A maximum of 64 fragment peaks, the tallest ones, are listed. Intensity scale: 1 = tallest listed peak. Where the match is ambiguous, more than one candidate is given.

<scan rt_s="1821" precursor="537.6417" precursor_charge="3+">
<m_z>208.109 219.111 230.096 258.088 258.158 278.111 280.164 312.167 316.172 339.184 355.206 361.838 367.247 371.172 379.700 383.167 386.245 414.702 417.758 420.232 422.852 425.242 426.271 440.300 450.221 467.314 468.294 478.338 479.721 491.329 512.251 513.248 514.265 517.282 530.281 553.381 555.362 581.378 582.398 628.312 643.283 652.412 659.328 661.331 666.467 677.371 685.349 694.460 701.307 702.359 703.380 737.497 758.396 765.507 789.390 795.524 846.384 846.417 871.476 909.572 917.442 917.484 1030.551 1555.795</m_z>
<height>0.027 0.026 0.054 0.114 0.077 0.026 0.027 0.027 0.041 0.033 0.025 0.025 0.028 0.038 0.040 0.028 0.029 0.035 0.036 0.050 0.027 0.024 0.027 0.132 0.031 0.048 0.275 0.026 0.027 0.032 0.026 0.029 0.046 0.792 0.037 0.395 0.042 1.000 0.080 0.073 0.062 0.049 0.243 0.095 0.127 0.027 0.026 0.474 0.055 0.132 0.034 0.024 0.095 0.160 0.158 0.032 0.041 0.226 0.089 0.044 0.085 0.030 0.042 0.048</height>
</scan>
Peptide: TRPILIAGSGQPC[+57.0215]IK
Certainty: 99%
Mods: carbamidomethylation on C13
Intensity explained: 68%
Bonds covered: 10 of 14
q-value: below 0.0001
From protein: Stalk cross-band protein StpB (stpB, A0A0H3CAY8)
Location: 147-161
Stretches of unproven order: T1-R2, G10-Q11, C13-K15
Peaks accounted for: 258.16: b2, 355.21: b3, 367.25: int(RPI), 414.70: y8-H2O++, 420.23: y3, 440.30: a4, 450.22: y9-H2O++, 468.29: b4, 517.28: y4, 553.38: a5, 581.38: b5, 628.31: y5-NH3, 666.47: a6, 677.37: y13++, 694.46: b6, 702.36: y6, 765.51: b7, 789.39: y7, 846.42: y8, 917.44: y9, 1030.55: y10

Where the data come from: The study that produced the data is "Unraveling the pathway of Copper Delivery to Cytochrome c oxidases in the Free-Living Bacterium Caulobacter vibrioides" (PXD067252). This sample is of Caulobacter vibrioides NA1000 origin. Protein cleavage by trypsin. Instrument used: timsTOF Pro.